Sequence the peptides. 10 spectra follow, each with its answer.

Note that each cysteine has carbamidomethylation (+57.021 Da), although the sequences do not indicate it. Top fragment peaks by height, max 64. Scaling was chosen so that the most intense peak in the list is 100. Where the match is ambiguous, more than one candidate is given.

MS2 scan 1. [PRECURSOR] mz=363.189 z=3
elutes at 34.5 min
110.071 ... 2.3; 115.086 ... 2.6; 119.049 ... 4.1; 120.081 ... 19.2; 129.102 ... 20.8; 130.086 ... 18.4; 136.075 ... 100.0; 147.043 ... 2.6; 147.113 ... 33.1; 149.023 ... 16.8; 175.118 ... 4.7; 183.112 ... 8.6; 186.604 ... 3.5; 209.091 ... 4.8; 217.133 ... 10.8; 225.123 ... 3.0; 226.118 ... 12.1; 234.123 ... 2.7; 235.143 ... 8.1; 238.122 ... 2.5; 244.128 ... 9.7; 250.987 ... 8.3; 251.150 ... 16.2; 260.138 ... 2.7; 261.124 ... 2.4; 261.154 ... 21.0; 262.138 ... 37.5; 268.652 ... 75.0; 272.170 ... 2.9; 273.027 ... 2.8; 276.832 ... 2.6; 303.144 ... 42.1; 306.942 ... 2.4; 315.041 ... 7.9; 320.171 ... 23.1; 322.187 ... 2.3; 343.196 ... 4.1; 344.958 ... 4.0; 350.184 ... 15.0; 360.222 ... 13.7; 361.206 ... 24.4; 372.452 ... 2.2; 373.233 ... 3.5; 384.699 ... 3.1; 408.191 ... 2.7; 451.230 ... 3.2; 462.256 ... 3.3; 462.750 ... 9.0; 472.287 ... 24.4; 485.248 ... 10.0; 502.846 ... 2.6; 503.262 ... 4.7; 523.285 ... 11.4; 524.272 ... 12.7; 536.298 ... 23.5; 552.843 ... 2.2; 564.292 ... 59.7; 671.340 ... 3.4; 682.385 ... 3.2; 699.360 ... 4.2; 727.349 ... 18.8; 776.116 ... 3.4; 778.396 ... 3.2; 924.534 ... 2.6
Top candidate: YRPFYVN[+0.9840]K
Confidence: 0.99
Molecular formula: C53H74N12O13 | Intensity explained: 57% | Cleavages seen: 7 of 7 | From protein: Tripartite motif-containing protein 29 (TRIM29, Q14134) | Order not fixed by the main ion series: none
Fragment ions: 120.081 imm(F), 129.102 y1-H2O, 130.086 y1-NH3, 136.075 imm(Y), 147.113 y1, 244.128 y2-H2O, 262.138 y2, 303.144 b2-NH3, 320.171 b2, 343.196 y3-H2O, 361.206 y3, 384.699 y6^2, 408.191 internal-PFY, 462.750 y7^2, 524.272 y4, 536.298 a4, 564.292 b4, 671.340 y5, 699.360 a5, 727.349 b5

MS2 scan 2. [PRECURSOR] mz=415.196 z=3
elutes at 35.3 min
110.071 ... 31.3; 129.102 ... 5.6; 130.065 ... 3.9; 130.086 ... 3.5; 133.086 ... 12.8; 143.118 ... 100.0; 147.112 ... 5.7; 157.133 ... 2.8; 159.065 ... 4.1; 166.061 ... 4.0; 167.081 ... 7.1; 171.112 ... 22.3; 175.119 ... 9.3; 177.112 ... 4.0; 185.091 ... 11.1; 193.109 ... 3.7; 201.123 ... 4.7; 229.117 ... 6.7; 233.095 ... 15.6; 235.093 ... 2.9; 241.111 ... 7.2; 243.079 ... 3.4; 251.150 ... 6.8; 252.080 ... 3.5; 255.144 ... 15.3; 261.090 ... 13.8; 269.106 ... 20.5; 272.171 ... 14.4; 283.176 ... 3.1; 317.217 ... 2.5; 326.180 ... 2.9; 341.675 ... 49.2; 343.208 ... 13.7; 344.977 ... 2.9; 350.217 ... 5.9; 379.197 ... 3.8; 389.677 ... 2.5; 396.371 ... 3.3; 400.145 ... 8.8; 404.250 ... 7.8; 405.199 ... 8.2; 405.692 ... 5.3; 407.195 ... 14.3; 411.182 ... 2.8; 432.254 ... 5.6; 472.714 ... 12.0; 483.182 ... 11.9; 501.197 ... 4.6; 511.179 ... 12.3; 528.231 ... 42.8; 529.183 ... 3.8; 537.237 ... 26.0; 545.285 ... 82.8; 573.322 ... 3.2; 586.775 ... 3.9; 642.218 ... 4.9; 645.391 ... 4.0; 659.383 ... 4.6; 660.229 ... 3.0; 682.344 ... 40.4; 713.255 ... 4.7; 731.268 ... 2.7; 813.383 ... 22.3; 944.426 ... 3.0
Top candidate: AVEMMHMAAPR
Confidence: 0.99
Molecular formula: C51H86N16O14S3 | Intensity explained: 75% | Cleavages seen: 9 of 10 | From protein: NADH dehydrogenase [ubiquinone] iron-sulfur protein 7, mitochondrial (NDUFS7, O75251) | Order not fixed by the main ion series: M7-A8
Fragment ions: 110.071 imm(H), 143.118 a2, 171.112 b2, 175.119 y1, 201.123 internal-VE-CO, 229.117 internal-VE, 233.095 internal-EM-CO, 241.111 internal-MH-CO, 243.079 internal-EM-H2O, 255.144 y2-NH3, 261.090 internal-EM, 269.106 internal-MH, 272.171 y2, 326.180 y3-NH3, 341.675 y6^2, 343.208 y3, 400.145 internal-MMH, 407.195 y7^2, 411.182 internal-HMAA, 472.714 y8^2, 528.231 y9-H2O^2, 537.237 y9^2, 545.285 y5, 586.775 y10^2, 682.344 y6, 813.383 y7, 944.426 y8

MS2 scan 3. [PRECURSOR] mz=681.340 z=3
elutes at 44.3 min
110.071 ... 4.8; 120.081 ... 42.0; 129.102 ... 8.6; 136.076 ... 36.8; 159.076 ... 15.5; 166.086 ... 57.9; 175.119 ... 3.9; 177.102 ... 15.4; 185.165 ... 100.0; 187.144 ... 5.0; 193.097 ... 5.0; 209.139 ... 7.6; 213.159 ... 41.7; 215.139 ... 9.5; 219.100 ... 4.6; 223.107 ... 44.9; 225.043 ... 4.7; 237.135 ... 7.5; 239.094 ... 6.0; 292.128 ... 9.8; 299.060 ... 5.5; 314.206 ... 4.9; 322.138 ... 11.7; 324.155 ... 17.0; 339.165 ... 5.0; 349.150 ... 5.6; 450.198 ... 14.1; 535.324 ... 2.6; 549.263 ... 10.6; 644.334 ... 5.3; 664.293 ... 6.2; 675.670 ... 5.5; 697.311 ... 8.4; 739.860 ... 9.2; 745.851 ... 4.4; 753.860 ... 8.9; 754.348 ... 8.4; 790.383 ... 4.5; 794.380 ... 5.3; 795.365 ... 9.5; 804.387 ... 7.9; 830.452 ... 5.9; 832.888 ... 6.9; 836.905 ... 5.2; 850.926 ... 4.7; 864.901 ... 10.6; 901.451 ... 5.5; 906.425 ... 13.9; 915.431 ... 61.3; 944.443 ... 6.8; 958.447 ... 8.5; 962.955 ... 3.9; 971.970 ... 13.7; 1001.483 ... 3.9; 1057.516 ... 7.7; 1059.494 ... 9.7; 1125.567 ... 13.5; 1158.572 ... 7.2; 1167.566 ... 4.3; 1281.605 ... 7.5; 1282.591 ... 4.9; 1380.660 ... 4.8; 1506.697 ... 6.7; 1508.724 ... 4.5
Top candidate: VLTGYQVDKNKDDELTGF
Confidence: 0.99
Molecular formula: C90H140N22O32 | Intensity explained: 69% | Cleavages seen: 9 of 17 | From protein: Cystatin-A (CSTA, P01040) | Order not fixed by the main ion series: G4-Y5, D8-L15
Fragment ions: 120.081 imm(F), 136.076 imm(Y), 159.076 internal-TG, 166.086 y1, 185.165 a2, 187.144 internal-LT-CO, 213.159 b2, 215.139 internal-LT, 223.107 y2, 292.128 internal-YQ, 314.206 b3, 322.138 internal-TGY, 324.155 y3, 349.150 internal-GYQ, 450.198 internal-TGYQ, 644.334 b6-H2O, 675.670 prec-NH3^3, 745.851 y13-H2O^2, 794.380 b14-H2O^2, 850.926 b15-H2O^2, 864.901 y15^2, 901.451 b16-H2O^2, 906.425 y8-H2O, 915.431 y16^2, 971.970 y17^2, 1281.605 y11, 1380.660 y12, 1508.724 y13

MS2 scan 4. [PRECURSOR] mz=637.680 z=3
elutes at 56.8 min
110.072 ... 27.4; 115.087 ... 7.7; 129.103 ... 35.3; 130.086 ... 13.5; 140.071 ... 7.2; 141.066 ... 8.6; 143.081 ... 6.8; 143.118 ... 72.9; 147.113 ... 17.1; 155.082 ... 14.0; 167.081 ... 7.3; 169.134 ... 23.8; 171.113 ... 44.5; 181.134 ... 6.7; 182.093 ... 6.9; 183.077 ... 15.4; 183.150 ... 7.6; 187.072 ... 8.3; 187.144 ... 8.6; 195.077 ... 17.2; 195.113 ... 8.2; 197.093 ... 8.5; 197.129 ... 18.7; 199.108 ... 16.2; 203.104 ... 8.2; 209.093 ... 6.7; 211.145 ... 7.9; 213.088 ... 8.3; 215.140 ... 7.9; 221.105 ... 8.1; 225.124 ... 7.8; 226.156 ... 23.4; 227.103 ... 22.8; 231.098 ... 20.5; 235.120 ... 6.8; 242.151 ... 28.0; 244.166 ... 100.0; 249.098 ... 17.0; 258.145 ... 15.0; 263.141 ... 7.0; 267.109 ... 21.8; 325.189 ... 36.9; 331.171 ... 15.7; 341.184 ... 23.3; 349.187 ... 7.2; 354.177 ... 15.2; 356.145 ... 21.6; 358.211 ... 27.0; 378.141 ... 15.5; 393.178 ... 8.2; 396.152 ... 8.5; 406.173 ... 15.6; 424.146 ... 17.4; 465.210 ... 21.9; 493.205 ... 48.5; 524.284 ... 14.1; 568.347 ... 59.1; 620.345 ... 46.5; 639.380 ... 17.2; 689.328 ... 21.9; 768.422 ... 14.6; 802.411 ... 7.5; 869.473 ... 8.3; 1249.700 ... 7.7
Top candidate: [+42.0106]-APEEHPILLTEAPLNPK
Confidence: 0.90
Molecular formula: C87H139N21O27 | Intensity explained: 41% | Cleavages seen: 7 of 16 | Order not fixed by the main ion series: A1-L9, P13-L14
Fragment ions: 110.072 imm(H), 129.103 y1-H2O, 130.086 y1-NH3, 147.113 y1, 226.156 y2-H2O, 244.166 y2, 325.189 internal-PLN, 341.184 y3-NH3, 356.145 internal-PEE, 358.211 y3, 378.141 internal-EEH-H2O, 396.152 internal-EEH, 493.205 internal-PEEH, 568.347 y5, 639.380 y6, 768.422 y7, 869.473 y8

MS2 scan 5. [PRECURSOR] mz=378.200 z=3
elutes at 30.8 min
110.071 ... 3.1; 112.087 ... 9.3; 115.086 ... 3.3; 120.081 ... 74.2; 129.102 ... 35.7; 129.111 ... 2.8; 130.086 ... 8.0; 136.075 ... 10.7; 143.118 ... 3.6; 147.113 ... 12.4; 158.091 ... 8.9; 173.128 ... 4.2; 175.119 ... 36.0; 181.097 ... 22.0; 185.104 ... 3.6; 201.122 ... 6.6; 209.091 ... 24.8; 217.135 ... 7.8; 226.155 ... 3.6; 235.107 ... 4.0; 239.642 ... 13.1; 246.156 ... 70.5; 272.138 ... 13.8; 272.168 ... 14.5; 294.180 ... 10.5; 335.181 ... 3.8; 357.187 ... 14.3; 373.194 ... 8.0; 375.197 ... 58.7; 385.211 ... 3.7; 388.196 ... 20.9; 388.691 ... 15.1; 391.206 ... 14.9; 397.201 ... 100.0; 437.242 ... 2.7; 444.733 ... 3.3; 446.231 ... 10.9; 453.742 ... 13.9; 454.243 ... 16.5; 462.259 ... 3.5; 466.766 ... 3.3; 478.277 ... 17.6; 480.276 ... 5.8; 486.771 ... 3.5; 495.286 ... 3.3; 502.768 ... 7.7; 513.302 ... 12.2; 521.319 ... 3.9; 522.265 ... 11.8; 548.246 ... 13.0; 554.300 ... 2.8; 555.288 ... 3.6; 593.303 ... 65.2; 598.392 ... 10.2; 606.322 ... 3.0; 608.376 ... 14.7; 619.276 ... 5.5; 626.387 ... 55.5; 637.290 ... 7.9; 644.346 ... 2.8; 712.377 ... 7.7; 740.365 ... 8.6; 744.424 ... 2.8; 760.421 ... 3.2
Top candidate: EPIRDFEAR
Confidence: 0.90
Molecular formula: C49H77N15O16 | Intensity explained: 60% | Cleavages seen: 8 of 8 | From protein: Tripartite motif-containing protein 29 (TRIM29, Q14134) | Order not fixed by the main ion series: none
Fragment ions: 112.087 imm(R-NH3), 120.081 imm(F), 129.111 imm(R), 158.091 y1-NH3, 175.119 y1, 209.091 b2-H2O, 239.642 b4-H2O^2, 246.156 y2, 335.181 y8^3, 357.187 y3-H2O, 375.197 y3, 388.196 y6-H2O^2, 397.201 y6^2, 444.733 y7-H2O^2, 453.742 y7^2, 478.277 b4-H2O, 522.265 y4, 548.246 internal-RDFE, 593.303 b5-H2O, 619.276 y5-H2O, 637.290 y5, 740.365 b6-H2O

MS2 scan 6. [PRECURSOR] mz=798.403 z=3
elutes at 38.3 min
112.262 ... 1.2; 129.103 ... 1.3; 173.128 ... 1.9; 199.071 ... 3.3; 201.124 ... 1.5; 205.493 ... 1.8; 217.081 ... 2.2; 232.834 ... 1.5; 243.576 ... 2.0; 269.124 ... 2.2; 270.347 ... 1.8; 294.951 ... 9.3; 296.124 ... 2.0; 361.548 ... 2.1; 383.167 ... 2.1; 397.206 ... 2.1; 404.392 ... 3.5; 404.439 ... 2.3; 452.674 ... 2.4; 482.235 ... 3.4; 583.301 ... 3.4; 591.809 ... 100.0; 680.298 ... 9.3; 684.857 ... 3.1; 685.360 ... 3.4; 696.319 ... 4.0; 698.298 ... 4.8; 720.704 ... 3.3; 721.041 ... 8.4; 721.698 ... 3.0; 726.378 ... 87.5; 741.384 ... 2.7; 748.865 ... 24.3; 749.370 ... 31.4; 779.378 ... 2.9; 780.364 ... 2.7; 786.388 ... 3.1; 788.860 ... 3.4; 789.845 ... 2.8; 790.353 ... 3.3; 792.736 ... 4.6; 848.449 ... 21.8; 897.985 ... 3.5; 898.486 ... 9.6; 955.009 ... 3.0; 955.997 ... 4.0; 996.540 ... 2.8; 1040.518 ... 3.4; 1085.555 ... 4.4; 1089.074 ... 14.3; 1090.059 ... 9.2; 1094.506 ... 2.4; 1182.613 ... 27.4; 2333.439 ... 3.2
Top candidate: ESPGNNVVDISVPPTTDGQKPNK
Confidence: 0.90
Molecular formula: C101H165N29O38 | Intensity explained: 69% | Cleavages seen: 8 of 22 | From protein: Ras-related protein Rab-11B (RAB11B, Q15907) | Order not fixed by the main ion series: E1-S2, G4-N5, V8-I10, S11-V12, P14-K23
Fragment ions: 129.103 y1-H2O, 173.128 internal-IS-CO, 199.071 b2-H2O, 201.124 internal-IS, 217.081 b2, 269.124 internal-PGN, 296.124 b3-H2O, 383.167 internal-PGNN, 397.206 internal-PPTT, 482.235 internal-PGNNV, 583.301 y11-NH3^2, 591.809 y11^2, 680.298 b7-H2O, 684.857 y13^2, 685.360 y13^2 13C, 698.298 b7, 726.378 y21^3, 779.378 b8-H2O, 780.364 b8-NH3, 792.736 prec-NH3^3, 848.449 y16^2, 897.985 y17^2, 955.009 y18^2, 1040.518 y20^2, 1085.555 y10, 1089.074 y21^2, 1094.506 b11-H2O, 1182.613 y11

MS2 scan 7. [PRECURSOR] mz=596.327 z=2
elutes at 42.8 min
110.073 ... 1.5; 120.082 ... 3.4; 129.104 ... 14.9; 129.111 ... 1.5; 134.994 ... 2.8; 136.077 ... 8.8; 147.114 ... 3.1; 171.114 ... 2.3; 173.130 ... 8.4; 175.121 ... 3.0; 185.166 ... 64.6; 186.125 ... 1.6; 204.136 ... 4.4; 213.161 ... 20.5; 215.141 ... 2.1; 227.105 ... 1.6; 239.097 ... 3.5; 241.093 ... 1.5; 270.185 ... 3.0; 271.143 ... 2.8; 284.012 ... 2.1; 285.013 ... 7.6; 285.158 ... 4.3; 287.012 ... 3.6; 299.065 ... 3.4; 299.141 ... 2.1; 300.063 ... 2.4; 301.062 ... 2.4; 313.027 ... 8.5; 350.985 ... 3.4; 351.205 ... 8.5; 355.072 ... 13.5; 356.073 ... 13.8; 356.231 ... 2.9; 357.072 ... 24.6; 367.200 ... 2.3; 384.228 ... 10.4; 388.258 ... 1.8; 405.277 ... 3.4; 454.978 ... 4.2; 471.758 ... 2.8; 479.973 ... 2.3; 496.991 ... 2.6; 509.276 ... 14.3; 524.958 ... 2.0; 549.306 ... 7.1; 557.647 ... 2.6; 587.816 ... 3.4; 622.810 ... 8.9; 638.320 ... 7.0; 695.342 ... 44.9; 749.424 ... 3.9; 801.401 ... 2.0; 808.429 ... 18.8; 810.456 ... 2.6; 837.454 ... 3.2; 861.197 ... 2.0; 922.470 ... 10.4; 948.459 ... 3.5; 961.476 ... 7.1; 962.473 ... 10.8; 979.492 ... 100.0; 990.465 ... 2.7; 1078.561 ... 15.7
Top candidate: IVGNLGEGTFGK
Confidence: 0.99
Molecular formula: C53H86N14O17 | Intensity explained: 68% | Cleavages seen: 10 of 11 | From protein: Dual specificity protein kinase CLK3 (CLK3, P49761) | Order not fixed by the main ion series: G8-T9
Fragment ions: 120.082 imm(F), 129.104 y1-H2O, 147.114 y1, 171.114 internal-LG, 185.166 a2, 186.125 y2-H2O, 204.136 y2, 213.161 b2, 270.185 b3, 271.143 internal-VGN, 285.158 internal-GNL, 351.205 y3, 356.231 a4, 367.200 b4-NH3, 384.228 b4, 509.276 y5, 587.816 prec-NH3^2, 638.320 y6, 695.342 y7, 808.429 y8, 922.470 y9, 961.476 y10-H2O, 962.473 y10-NH3, 979.492 y10, 1078.561 y11

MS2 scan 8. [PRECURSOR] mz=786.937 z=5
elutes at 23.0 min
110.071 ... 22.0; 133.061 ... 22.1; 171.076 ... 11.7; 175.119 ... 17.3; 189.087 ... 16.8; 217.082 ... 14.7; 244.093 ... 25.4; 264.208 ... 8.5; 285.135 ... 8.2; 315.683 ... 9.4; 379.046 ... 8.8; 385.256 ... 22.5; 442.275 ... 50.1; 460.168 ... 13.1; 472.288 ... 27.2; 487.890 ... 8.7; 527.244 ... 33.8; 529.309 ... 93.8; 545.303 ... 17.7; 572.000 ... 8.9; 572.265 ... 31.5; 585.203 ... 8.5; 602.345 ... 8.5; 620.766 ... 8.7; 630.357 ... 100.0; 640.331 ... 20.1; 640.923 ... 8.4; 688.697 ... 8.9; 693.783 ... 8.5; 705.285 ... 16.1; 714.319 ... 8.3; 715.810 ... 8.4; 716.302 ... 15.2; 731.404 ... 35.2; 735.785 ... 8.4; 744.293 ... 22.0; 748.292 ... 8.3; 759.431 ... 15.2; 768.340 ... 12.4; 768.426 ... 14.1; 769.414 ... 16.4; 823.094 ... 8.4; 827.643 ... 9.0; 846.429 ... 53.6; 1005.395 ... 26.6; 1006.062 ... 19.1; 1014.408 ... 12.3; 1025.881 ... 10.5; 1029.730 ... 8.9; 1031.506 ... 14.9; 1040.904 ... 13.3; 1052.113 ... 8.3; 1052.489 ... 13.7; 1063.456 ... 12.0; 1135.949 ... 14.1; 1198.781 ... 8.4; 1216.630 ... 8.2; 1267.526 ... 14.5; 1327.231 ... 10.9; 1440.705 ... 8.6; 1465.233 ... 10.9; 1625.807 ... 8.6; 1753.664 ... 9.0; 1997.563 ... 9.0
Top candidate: DQDTFHPSGGSHTTHGSESDGHSHGSQEGGAN[+0.9840]TTSGPIR
Confidence: 0.90
Molecular formula: C157H232N54O66 | Intensity explained: 54% | Cleavages seen: 13 of 38 | From protein: CD44 antigen (CD44, P16070) | Order not fixed by the main ion series: D1-Q2, D3-T4, F5-H6, P7-D20, G21-E28, P37-I38
Fragment ions: 110.071 imm(H), 171.076 internal-TS-H2O, 175.119 y1, 189.087 internal-TS, 217.082 internal-DT, 244.093 b2, 285.135 internal-FH, 315.683 y6^2, 385.256 y3, 442.275 y4, 460.168 b4, 529.309 y5, 572.265 y12-NH3^2, 630.357 y6, 716.302 a6, 731.404 y7, 744.293 b6, 846.429 y8, 1005.395 b30^3, 1031.506 y11, 1040.904 b20^2

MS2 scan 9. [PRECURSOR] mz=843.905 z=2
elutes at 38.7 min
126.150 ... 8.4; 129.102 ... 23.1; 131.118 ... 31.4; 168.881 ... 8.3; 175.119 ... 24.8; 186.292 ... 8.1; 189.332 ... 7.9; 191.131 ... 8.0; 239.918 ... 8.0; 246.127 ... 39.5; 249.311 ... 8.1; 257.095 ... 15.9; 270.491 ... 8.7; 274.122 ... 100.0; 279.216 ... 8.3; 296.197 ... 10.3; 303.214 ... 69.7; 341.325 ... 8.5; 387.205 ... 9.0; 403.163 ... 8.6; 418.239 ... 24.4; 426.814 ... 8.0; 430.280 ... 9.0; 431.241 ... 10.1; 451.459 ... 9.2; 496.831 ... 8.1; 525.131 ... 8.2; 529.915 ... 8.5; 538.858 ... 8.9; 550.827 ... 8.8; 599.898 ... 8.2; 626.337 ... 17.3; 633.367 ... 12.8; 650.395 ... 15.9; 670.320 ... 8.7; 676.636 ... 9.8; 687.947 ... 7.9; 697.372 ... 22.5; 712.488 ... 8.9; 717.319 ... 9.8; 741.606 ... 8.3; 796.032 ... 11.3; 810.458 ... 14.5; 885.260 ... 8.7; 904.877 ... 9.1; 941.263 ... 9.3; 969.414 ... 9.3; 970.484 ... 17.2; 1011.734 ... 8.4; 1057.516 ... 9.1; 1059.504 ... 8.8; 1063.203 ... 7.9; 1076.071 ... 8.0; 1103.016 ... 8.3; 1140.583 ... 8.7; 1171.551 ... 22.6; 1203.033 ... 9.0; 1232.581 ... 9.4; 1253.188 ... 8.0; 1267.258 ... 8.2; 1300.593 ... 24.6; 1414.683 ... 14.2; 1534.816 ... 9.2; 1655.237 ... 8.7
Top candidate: LCIENSCIAAHDKR
Confidence: 0.99
Molecular formula: C68H115N23O23S2 | Intensity explained: 46% | Cleavages seen: 11 of 13 | From protein: Transforming growth factor-beta-induced protein ig-h3 (TGFBI, Q15582) | Order not fixed by the main ion series: L1-C2, A10-H11
Fragment ions: 175.119 y1, 246.127 a2, 274.122 b2, 303.214 y2, 387.205 b3, 403.163 internal-CIE, 418.239 y3, 626.337 y5, 697.372 y6, 717.319 b6, 810.458 y7, 970.484 y8, 1057.516 y9, 1171.551 y10, 1300.593 y11

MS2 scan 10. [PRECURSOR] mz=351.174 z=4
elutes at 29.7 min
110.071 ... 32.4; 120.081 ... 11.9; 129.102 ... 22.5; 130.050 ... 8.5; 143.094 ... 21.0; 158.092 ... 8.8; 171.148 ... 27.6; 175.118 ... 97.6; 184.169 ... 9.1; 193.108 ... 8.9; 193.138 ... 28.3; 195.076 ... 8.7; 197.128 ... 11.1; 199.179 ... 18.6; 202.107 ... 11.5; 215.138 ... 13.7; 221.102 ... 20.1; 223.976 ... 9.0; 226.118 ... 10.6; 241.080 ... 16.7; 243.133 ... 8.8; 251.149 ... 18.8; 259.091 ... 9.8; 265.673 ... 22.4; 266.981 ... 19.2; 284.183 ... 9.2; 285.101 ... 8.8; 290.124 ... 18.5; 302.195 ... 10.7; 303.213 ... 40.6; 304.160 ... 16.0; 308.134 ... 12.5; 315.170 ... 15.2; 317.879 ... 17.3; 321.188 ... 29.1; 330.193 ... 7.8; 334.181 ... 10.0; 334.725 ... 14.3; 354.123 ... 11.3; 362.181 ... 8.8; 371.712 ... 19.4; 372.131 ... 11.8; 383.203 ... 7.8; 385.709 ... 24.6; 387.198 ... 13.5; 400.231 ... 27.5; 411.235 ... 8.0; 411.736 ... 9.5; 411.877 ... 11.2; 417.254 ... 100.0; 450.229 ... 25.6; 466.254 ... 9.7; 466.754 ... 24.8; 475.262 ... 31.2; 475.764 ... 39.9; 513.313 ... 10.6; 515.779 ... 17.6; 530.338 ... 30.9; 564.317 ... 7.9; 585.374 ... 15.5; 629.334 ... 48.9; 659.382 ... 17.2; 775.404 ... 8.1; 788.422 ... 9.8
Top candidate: SM[+15.9949]HLEEEINKR
Confidence: 0.99
Molecular formula: C57H96N18O21S | Intensity explained: 50% | Cleavages seen: 7 of 10 | From protein: Peptide chain release factor 1-like, mitochondrial (MTRF1L, Q9UGC7) | Order not fixed by the main ion series: S1-H3, L4-E5
Fragment ions: 110.071 imm(H), 158.092 y1-NH3, 175.118 y1, 215.138 internal-LE-CO, 241.080 internal-EE-H2O, 243.133 internal-LE, 251.149 internal-HL, 259.091 internal-EE, 265.673 y4^2, 285.101 internal-M[+15.9949]H, 303.213 y2, 308.134 b3-CH4SO, 321.188 y5-H2O^2, 330.193 y5^2, 354.123 b3-H2O, 372.131 b3, 385.709 y6-H2O^2, 400.231 y3-NH3, 417.254 y3, 450.229 y7-H2O^2, 513.313 y4-NH3, 515.779 y8^2, 530.338 y4, 659.382 y5, 788.422 y6

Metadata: The analysed material came from Homo sapiens. Fragmentation: HCD.